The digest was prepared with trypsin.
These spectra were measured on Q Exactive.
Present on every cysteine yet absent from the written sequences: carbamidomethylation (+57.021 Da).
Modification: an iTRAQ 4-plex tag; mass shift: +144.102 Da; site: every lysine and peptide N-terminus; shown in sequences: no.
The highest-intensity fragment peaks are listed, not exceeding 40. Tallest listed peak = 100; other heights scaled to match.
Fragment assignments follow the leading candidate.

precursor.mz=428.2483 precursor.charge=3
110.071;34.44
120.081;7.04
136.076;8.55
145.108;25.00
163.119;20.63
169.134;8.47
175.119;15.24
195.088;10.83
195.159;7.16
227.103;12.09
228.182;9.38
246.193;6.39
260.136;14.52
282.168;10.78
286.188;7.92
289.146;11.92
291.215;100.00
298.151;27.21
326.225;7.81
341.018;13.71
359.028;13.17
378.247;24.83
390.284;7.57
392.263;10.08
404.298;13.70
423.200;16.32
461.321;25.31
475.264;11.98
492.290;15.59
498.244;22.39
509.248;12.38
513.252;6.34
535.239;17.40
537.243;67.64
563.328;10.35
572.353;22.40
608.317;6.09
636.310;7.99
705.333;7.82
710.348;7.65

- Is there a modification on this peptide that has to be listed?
  Modifications to report: none.

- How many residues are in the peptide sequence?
  Peptide length = 9 residues.

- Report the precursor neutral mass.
  1281.723 Da, which is the difference m/z − 1.00728 multiplied by 3.

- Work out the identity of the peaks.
  291.215 = y1 +K; 404.298 = y2 +L; 461.321 = y3 +G; 282.168 = b1 +H; 498.244 = b3 +SE; 298.151 = b4^2 +P; 572.353 = y4-NH3; 492.290 = y8-H2O^2; 289.146 = b4-H2O^2; 227.103 = int. EP; 110.071 = immonium H; 145.108 = whole tag

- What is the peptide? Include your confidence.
  - HSEPVQGLK | 0.99